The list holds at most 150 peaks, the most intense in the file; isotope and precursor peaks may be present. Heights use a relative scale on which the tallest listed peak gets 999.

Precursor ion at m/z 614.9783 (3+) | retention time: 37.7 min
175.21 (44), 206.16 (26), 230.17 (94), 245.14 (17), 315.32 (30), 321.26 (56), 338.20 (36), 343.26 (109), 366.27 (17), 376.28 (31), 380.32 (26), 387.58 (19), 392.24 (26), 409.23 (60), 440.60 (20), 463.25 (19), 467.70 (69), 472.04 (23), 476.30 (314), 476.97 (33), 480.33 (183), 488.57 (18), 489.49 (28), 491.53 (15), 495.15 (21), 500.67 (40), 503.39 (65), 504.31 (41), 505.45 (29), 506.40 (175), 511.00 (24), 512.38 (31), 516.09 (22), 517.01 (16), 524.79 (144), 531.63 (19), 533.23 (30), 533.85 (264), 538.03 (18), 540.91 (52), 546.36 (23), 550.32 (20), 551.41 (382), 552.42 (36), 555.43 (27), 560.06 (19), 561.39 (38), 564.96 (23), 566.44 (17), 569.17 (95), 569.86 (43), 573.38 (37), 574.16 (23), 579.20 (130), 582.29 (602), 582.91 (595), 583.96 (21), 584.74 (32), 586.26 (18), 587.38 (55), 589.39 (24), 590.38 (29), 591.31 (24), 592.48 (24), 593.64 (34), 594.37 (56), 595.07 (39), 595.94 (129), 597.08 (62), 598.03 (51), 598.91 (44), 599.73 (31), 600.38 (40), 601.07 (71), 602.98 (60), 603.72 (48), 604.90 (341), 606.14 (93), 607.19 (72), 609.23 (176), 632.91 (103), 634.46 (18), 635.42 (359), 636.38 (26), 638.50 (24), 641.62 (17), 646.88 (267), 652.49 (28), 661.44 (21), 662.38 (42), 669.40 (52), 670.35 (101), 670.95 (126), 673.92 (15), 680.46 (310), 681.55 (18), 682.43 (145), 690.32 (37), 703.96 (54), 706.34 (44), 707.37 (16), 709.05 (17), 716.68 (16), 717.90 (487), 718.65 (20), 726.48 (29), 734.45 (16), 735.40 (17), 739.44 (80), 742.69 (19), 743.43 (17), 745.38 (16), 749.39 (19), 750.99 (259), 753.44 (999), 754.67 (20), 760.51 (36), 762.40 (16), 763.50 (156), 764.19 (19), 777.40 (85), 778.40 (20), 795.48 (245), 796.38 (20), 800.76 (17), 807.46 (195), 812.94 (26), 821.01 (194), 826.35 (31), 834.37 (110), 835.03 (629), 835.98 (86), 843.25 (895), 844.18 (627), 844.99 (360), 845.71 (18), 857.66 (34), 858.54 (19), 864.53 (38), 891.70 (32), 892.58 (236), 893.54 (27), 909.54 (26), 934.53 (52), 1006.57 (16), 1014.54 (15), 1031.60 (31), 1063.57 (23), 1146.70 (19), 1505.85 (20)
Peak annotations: 175.21 is y1, 315.32 is a1, 321.26 is y2-NH3, 338.20 is y2, 343.26 is b1, 392.24 is y3-NH3, 409.23 is y3, 476.30 is y8++, 480.33 is y4, 506.40 is b2, 524.79 is b6++, 540.91 is y9++, 551.41 is y5, 552.42 is y5 isotope, 582.29 is b7++, 595.94 is y10-H2O++, 604.90 is y10++, 609.23 is prec-H2O+++, 635.42 is b3, 636.38 is b3 isotope, 646.88 is b8++, 662.38 is y6-H2O, 669.40 is y11++, 680.46 is y6, 681.55 is y6 isotope, 682.43 is b9++, 717.90 is b10++, 750.99 is y12++, 753.44 is b11++, 763.50 is b4, 777.40 is y7-H2O, 795.48 is y7, 796.38 is y7 isotope, 835.03 is b12++, 892.58 is b5, 893.54 is b5 isotope, 934.53 is y8-NH3, 1063.57 is y9-NH3, 1505.85 is b11
Best hit: (+229.16)-LYEQERDEAAAYR, 0.99
Mods: a TMT 6/10/11-plex tag on the N-terminus | Monoisotopic mass: 1841.9111 Da | Error: +1.1 ppm | Bonds covered: 12 of 12 | Protein: Amyloid-beta A4 precursor protein-binding family A member 1 (APBA1, Q02410) | Protein positions: 215-227 | Measured neutral mass: 1841.913 Da

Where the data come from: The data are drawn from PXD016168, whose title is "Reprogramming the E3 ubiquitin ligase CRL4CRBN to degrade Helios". The sample analysed here came from Homo sapiens. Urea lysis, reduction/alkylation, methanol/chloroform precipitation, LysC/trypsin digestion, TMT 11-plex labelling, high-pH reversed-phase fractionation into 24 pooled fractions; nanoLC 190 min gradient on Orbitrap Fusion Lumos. Sample details: run type: fraction series; strain: Jurkat; material: cells; health: T-cell acute lymphoblastic leukemia cell line; time: 4 hours; tmt channels: vehicle (DMSO) x3, ALV1 1 µM, ALV2 1 µM; fraction: 18. Proteolysis was carried out with trypsin. Fragment spectra were generated by CID and measured on Orbitrap Fusion Lumos. The fragment scans are low resolution (about ±0.5 m/z).